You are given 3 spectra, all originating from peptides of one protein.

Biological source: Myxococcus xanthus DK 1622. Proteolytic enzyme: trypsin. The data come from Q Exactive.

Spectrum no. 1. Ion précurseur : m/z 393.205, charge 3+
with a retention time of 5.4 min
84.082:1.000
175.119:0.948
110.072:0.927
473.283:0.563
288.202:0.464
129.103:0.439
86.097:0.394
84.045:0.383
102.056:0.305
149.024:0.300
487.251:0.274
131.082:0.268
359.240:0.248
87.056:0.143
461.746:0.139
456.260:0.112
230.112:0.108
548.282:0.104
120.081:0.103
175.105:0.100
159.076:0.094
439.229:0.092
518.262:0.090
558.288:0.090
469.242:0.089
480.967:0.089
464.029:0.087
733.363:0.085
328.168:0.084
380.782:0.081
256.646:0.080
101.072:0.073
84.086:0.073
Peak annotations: 175.12 -> y1 +R, 288.20 -> y2 +I, 359.24 -> y3 +A, 473.28 -> y4 +N, 487.25 -> b4, 558.29 -> b5 +A, 456.26 -> y4-NH3, 469.24 -> b4-H2O, 84.05 -> imm. E-H2O, 84.08 -> imm. K-NH3, 86.10 -> imm. L/I, 87.06 -> imm. N, 101.07 -> imm. Q, 102.06 -> imm. E
Candidate sequences:
1. KTQEAM(+15.99)NAIR [99%]

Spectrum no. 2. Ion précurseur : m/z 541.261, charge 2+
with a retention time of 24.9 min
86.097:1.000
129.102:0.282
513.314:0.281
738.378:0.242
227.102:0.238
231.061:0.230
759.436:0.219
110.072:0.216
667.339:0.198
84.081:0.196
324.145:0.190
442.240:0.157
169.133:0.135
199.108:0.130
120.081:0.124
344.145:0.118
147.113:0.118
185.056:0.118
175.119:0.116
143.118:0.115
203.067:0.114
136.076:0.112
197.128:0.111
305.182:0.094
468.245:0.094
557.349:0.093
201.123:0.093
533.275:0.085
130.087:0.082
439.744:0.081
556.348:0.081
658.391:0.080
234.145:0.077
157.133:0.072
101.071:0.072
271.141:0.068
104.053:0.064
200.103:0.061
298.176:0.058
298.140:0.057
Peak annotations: 147.11 -> y1 +K, 234.15 -> y2 +S, 305.18 -> y3 +A, 468.25 -> y4 +Y, 667.34 -> y6 +AQ, 738.38 -> y7 +A, 231.06 -> b2 +DD, 344.15 -> b3 +L, 129.10 -> y1-H2O, 130.09 -> y1-NH3, 203.07 -> a2, 200.10 -> internal AQ, 271.14 -> internal AAQ, 84.08 -> imm. K-NH3, 86.10 -> imm. L/I, 101.07 -> imm. Q, 136.08 -> imm. Y
Candidate sequences:
1. DDLAAQYASK [99%]

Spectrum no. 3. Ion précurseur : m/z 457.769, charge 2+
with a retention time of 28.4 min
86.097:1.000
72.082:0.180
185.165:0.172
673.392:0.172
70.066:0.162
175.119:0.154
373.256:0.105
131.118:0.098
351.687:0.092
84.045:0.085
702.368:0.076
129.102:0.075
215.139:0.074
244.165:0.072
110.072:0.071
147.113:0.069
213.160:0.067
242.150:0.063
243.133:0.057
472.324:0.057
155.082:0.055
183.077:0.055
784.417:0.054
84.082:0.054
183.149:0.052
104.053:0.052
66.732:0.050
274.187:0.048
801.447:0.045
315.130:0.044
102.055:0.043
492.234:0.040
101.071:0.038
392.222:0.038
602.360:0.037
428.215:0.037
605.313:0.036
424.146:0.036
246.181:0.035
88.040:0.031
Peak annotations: 147.11 -> y1 +K, 246.18 -> y2 +V, 673.39 -> y6, 801.45 -> y7 +Q, 242.15 -> b2 +IQ, 129.10 -> y1-H2O, 784.42 -> y7-NH3, 392.22 -> y7-H2O 2+, 185.17 -> internal LV-CO, 213.16 -> internal LV, 215.14 -> internal EL-CO, 243.13 -> internal EL, 315.13 -> internal ANE, 428.22 -> internal ANEL, 72.08 -> imm. V, 84.05 -> imm. E-H2O, 84.08 -> imm. K-NH3, 86.10 -> imm. L/I, 101.07 -> imm. Q, 102.06 -> imm. E
Candidate sequences:
1. IQANELVK [99%]

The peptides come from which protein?
PspA/IM30 family protein (MXAN_5703, Q1D0I2).

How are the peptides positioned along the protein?
DDLAAQYASK (82-91), KTQEAMNAIR (130-139), IQANELVK (205-212).

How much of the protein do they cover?
28 out of 245 residues (11%).